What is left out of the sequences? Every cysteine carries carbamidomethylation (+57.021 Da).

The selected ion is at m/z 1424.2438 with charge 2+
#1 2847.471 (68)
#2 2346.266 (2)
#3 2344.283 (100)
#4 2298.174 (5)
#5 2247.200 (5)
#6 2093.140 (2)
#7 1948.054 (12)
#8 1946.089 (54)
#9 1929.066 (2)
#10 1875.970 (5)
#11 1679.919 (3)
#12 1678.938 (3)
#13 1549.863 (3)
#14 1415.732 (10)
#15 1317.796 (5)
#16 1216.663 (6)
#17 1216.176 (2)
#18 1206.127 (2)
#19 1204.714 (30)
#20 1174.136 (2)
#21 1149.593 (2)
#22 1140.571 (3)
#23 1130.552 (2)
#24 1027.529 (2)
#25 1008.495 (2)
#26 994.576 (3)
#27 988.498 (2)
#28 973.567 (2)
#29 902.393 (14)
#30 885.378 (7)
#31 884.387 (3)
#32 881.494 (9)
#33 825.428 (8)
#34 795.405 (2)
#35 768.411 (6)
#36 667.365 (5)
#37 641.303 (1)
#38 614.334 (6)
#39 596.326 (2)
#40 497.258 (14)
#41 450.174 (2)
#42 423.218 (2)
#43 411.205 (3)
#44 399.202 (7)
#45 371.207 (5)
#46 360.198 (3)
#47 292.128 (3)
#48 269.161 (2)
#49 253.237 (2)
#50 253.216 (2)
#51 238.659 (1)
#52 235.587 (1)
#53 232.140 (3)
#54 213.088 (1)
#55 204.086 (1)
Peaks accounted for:
232.140: y2
360.198: y3
399.202: internal PPGF
497.258: y4
596.326: y5
667.365: y6
768.411: y7
881.494: y8
884.387: b9-H2O
885.378: b9-NH3
902.393: b9
994.576: y9
1204.714: y11
1317.796: y12
1415.732: parent-NH3^2
1678.938: y15
1929.066: y18-NH3
1946.089: y18
2093.140: y19
2344.283: y22
2847.471: parent
Top hit: NSTNSPPGFPGLETMLPLLLTAVHQGR
Confidence: 99%
Other contenders: -
PTMs: none
Monoisotopic mass: 2846.4749 Da
Mass error: -0.6 ppm
Matched intensity: 77%
Backbone bonds with an ion: 14 of 26
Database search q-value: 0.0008
Residues whose order the peaks leave open: N1-S5, P6-G8, P10-L12, E13-M15, P17-L18, G26-R27

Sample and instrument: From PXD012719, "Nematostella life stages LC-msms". The sample comes from Nematostella vectensis. The proteins were cleaved with trypsin. Instrument used: Q Exactive. The software merged each recognised isotope cluster into one peak at charge 1.